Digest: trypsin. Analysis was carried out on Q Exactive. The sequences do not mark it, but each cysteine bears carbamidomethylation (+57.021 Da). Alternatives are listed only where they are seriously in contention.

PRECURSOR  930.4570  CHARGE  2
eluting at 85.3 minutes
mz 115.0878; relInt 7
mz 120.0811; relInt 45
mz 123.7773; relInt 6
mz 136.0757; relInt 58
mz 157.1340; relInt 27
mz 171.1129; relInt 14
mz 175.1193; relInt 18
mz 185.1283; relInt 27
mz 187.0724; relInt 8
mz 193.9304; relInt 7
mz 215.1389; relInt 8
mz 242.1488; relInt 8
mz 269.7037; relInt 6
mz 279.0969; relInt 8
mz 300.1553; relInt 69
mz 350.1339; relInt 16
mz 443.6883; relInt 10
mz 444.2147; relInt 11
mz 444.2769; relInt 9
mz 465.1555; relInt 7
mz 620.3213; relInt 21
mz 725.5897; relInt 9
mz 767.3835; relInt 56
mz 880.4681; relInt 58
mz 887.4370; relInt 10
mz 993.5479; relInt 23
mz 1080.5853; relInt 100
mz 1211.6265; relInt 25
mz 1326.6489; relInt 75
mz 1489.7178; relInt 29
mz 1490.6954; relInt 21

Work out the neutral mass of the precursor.
The m/z less the proton mass (1.00728), all multiplied by 2, is 1858.899 Da.

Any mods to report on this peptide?
No, none.

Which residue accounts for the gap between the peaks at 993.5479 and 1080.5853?
The gap is 87.0374, which matches serine (S), residue mass 87.0320.

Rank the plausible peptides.
1. LADAYDMSLLFCALTR (confidence 99%)

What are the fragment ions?
120.0811: immonium F, 136.0757: immonium Y, 157.1340: a2, 175.1193: y1, 185.1283: b2, 187.0724: int(AD), 215.1389: int(LT), 279.0969: int(YD), 300.1553: b3, 350.1339: int(DAY), 620.3213: y5, 767.3835: y6, 880.4681: y7, 993.5479: y8, 1080.5853: y9, 1211.6265: y10, 1326.6489: y11, 1489.7178: y12

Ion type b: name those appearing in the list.
b2 and b3.

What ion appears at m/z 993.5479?
You are looking at y8 at m/z 993.5479, which corresponds to the last 8 residues (LLFCALTR), charge 1+.

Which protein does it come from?
Transglutaminase-like domain-containing protein (FUT82_03950, A0AAE6IRW0, Treponema phagedenis), residues 424 to 439 (shared; other genes: 1).

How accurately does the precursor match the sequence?
The theoretical m/z is 930.4551, which gives an error of +2.0 ppm.